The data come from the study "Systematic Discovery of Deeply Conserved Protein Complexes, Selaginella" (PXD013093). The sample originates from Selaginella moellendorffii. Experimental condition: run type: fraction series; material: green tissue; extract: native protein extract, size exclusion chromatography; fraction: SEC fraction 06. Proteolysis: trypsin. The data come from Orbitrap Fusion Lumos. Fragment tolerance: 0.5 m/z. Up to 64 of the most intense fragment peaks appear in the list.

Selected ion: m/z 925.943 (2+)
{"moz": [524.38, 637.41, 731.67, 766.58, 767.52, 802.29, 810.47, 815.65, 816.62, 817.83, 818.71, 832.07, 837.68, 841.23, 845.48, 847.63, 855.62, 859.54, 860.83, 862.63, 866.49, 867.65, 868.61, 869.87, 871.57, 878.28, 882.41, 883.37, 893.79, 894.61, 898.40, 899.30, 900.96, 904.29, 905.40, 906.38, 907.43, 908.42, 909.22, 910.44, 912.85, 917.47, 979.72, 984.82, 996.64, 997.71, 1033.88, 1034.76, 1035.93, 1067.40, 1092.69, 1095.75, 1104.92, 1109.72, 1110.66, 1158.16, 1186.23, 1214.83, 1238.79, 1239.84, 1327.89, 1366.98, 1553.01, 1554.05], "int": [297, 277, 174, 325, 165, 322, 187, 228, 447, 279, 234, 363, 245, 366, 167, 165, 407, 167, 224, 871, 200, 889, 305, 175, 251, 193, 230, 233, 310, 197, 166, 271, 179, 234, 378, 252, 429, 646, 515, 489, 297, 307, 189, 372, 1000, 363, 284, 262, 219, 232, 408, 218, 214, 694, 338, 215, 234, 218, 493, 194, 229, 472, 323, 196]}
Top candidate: LGQGEQELETELDFSR [0.99]
Chemical formula: C78H123N21O31; Theoretical neutral mass: 1849.8694 Da; Share of listed intensity explained: 39%; Cleavages seen: 11 of 15; Measured neutral mass: 1849.871 Da; Residues the ladder does not order: G4-E5, D13-R16
Fragment annotation: 996.64 [y8] | 867.65 [y7] | 1109.72 [y9] | 1238.79 [y10] | 1366.98 [y11] | 855.62 [b8] | 841.23 [y14 2+] | 997.71 [y8 isotope] | 1110.66 [y9 isotope] | 766.58 [y6] | 1553.01 [y13] | 868.61 [y7 isotope] | 524.38 [y4] | 637.41 [y5] | 837.68 [b8-H2O] | 1327.89 [b12] | 1214.83 [b11] | 1554.05 [y13 isotope] | 1239.84 [y10 isotope] | 869.87 [y15 2+] | 767.52 [y6 isotope]